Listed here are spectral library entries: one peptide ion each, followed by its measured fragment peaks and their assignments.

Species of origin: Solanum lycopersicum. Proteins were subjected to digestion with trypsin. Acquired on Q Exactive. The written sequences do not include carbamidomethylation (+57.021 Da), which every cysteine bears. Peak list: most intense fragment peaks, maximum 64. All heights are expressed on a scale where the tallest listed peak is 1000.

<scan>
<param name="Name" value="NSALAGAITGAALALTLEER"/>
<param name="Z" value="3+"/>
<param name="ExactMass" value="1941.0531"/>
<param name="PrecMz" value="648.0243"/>
<mass_to_charge>120.080 157.134 174.087 175.119 185.129 202.082 226.518 273.119 287.134 304.162 386.204 419.723 433.201 546.289 760.423 831.459 927.500 944.534 1015.567 1143.641 1244.686</mass_to_charge>
<relInt>98 89 84 166 90 529 163 603 98 316 92 161 87 328 896 1000 110 550 169 111 376</relInt>
<ann>"" "int AL-CO" "a2" "y1" "int AL" "b2" "" "b3" "y2-NH3" "y2" "b4" "" "y3" "y4" "y6" "y7" "b11" "y8" "y9" "y11" "y12"</ann>
</scan>
Estimated confidence: near certain, 99%

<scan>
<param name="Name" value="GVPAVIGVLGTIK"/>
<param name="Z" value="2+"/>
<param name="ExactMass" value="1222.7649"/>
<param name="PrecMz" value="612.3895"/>
<mass_to_charge>110.072 120.081 129.102 136.076 141.102 147.113 157.097 169.097 225.823 239.094 254.151 268.165 299.063 302.150 325.186 353.256 355.071 357.069 381.251 418.268 438.274 523.324 531.351 534.347 687.440 800.526 899.594 970.634 1067.679</mass_to_charge>
<relInt>48 227 399 71 383 79 66 1000 50 58 46 642 91 208 55 61 196 351 64 166 61 92 70 247 781 743 512 304 83</relInt>
<ann>"" "" "a2" "" "int PA-CO" "y1" "b2" "int PA" "" "" "b3" "int VPA" "" "" "b4" "" "" "" "int PAVI" "y4" "int PAVIG" "" "y5" "y11++" "y7" "y8" "y9" "y10" "y11"</ann>
</scan>
Estimated confidence: near certain, 99%

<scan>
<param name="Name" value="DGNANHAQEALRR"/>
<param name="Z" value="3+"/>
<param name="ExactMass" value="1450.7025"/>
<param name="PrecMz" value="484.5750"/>
<mass_to_charge>110.071 173.056 175.058 175.119 336.633 422.243 490.773 547.796 583.313 640.831</mass_to_charge>
<relInt>508 281 258 544 307 589 442 588 1000 438</relInt>
<ann>"imm(H)" "b2" "" "y1" "" "y7++" "y8++" "y9++" "y10++" ""</ann>
</scan>
Estimated confidence: near certain, 99%

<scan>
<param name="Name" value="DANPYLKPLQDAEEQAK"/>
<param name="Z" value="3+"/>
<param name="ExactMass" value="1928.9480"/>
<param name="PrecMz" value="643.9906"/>
<mass_to_charge>120.081 129.102 130.086 132.081 136.076 141.066 147.113 157.134 159.077 175.119 185.165 186.087 187.072 187.087 195.076 200.103 200.139 211.144 212.103 216.114 218.150 230.113 233.128 242.186 244.109 244.166 261.123 266.077 301.114 329.182 339.203 346.209 374.208 473.239 475.252 502.303 543.951 564.780 599.797 604.295 628.827 675.333 685.371 685.869 719.363 766.900 784.497 790.355 815.430 901.390 911.407 913.957 918.423 919.413 945.468 1031.496 1044.496 1110.545 1111.530 1128.554 1198.590 1256.657 1257.640 1369.726</mass_to_charge>
<relInt>117 709 86 76 161 98 176 121 717 37 99 109 542 41 36 37 44 47 136 85 88 207 314 219 85 188 610 42 105 36 68 45 214 142 113 44 136 143 40 144 191 176 41 76 36 85 34 253 249 39 34 81 107 39 304 93 111 86 39 1000 97 112 38 44</relInt>
<ann>"" "y1-H2O" "y1-NH3" "" "imm(Y)" "" "y1" "" "a2" "" "" "int AN" "b2" "" "" "int QA" "y2-H2O" "int PL" "int NP" "" "y2" "" "int PY-CO" "int LK" "" "" "int PY" "" "b3" "y3-NH3" "int PLQ" "y3" "int PYL" "" "y4" "int PYLK" "y14+++" "y10++" "" "y5" "y11++" "y6" "y12++" "" "b13-H2O++" "y13++" "" "y7" "y14++" "y8-NH3" "" "" "y8" "" "" "y9" "" "y10-H2O" "y10-NH3" "y10" "" "y11" "" "y12"</ann>
</scan>
Estimated confidence: near certain, 99%

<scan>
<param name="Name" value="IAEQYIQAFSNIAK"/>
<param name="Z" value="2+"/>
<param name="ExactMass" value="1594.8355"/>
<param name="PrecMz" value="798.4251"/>
<mass_to_charge>120.081 129.066 129.103 130.086 136.076 147.076 147.113 157.134 175.119 185.129 201.087 218.150 240.098 242.151 249.160 258.109 264.135 277.154 292.128 314.171 329.146 331.197 331.234 388.187 403.161 405.213 421.174 442.231 445.280 488.251 492.210 516.249 532.310 533.272 560.271 577.298 587.283 605.294 607.209 644.309 659.795 661.332 679.379 711.356 738.253 750.415 764.859 774.423 848.411 860.468 861.450 878.471 909.317 967.476 991.559 1008.451 1056.387 1137.606 1154.620 1171.508 1265.653 1282.678 1318.570 1482.759</mass_to_charge>
<relInt>658 167 225 141 888 210 182 488 148 854 274 384 378 152 106 534 129 111 199 390 563 216 101 139 274 203 114 246 189 107 312 201 545 112 119 161 141 266 257 239 114 125 509 164 160 795 222 110 130 214 573 1000 413 115 947 168 200 117 881 164 181 191 154 130</relInt>
<ann>"imm(F)" "" "y1-H2O" "y1-NH3" "imm(Y)" "" "y1" "a2" "" "b2" "int AE" "y2" "int EQ-H2O" "int IQ" "int YI-CO" "int EQ" "int QY-CO" "int YI" "int QY" "b3" "int AEQ" "" "y3" "" "int EQY-H2O" "int QYI" "int EQY" "b4" "y4" "" "int AEQY" "" "y5" "int QYIQ" "" "a5" "b5-H2O" "b5" "" "" "" "" "y6" "" "" "y7" "" "" "" "y8-H2O" "y8-NH3" "y8" "" "" "y9" "" "" "" "y10" "" "y11-NH3" "y11" "" "y13"</ann>
</scan>
Estimated confidence: near certain, 99%